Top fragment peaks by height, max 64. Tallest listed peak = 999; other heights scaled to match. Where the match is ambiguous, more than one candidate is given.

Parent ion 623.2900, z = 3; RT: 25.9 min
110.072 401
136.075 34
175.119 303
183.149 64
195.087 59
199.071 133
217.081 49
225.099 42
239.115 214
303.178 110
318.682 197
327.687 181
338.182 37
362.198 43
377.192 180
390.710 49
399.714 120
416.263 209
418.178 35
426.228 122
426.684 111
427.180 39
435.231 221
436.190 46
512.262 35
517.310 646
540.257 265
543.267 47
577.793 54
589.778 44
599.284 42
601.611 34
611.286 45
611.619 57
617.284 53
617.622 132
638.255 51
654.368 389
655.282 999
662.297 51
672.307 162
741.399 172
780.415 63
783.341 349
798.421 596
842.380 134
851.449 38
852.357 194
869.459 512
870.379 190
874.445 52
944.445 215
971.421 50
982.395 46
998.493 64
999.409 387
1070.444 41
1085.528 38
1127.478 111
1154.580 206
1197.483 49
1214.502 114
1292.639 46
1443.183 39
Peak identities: 175.119 is y1 +R, 303.178 is y2 +Q, 416.263 is y3 +L, 517.310 is y4 +T, 654.368 is y5 +H, 327.687 is y5++, 741.399 is y6 +S, 798.421 is y7 +G, 399.714 is y7++, 869.459 is y8 +A, 435.231 is y8++, 998.493 is y9 +E, 1085.528 is y10 +S, 543.267 is y10++, 377.192 is b3 +RGY, 540.257 is b4 +Y, 655.282 is b5 +N[Deamidated], 783.341 is b6 +Q, 870.379 is b7 +S, 999.409 is b8 +E, 1070.444 is b9 +A, 1127.478 is b10 +G, 1214.502 is b11 +S, 318.682 is y5-H2O++, 362.198 is y6-H2O++, 780.415 is y7-H2O, 390.710 is y7-H2O++, 851.449 is y8-H2O, 426.228 is y8-H2O++, 638.255 is b5-NH3, 852.357 is b7-H2O, 426.684 is b7-H2O++, 427.180 is b7-NH3++, 982.395 is b8-NH3, 1197.483 is b11-NH3, 512.262 is a4, 842.380 is a7, 971.421 is a8, 617.284 is precursor-H2O+++, 617.622 is precursor-NH3+++, 199.071 is int. SE-H2O, 217.081 is int. SE, 225.099 is int. SH, 239.115 is int. HT, 110.072 is imm. H, 136.075 is imm. Y
Best hit: RGYYN[Deamidated]QSEAGSHTLQR, 0.90
Theoretical neutral mass: 1866.8609 Da | Backbone bonds with an ion: 13 of 15 | Precursor neutral mass: 1866.848 Da

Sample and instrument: Sample organism: Homo sapiens. Peptide fragmentation: HCD.